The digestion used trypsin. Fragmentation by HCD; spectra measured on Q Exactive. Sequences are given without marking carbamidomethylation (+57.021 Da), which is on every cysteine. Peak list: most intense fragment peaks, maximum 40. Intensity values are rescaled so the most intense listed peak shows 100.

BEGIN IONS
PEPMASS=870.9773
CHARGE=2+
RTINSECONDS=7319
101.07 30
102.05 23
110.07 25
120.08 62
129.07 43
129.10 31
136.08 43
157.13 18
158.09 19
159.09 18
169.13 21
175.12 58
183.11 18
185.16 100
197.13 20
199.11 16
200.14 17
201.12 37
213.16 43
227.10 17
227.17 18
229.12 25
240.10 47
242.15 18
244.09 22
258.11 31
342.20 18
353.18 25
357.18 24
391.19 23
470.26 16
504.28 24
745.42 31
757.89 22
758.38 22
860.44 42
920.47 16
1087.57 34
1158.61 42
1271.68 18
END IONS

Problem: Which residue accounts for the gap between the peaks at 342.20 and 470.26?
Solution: The match is glutamine (Q): gap 128.06, residue mass 128.06.

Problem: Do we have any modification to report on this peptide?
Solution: No, there is none to report.

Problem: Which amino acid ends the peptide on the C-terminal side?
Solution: Arginine [R].

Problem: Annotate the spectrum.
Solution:
mz,ion
175.12,y1 +R
391.19,y3 +SE
504.28,y4 +L
745.42,y6 +QL
860.44,y7 +D
1087.57,y9 +NI
1158.61,y10 +A
1271.68,y11 +L
213.16,b2 +LV
342.20,b3 +E
470.26,b4 +Q
158.09,y1-NH3
185.16,a2
357.18,internal VEQ
101.07,imm Q
102.05,imm E

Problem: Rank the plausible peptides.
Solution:
1. LVEQLANIDQLLSER | 99%

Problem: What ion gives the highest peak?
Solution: Identity of m/z 185.16: a2 - the first 2 residues (LV), charge 1+, minus CO.

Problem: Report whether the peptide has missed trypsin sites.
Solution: It has none.

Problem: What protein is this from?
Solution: Bm10378 (bma-exc-4, A0A0J9XYJ1), residues 168 to 182; it is shared, with other genes numbering 1.

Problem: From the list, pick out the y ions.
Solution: y1, y3, y4, y6, y7, y9, y10 and y11.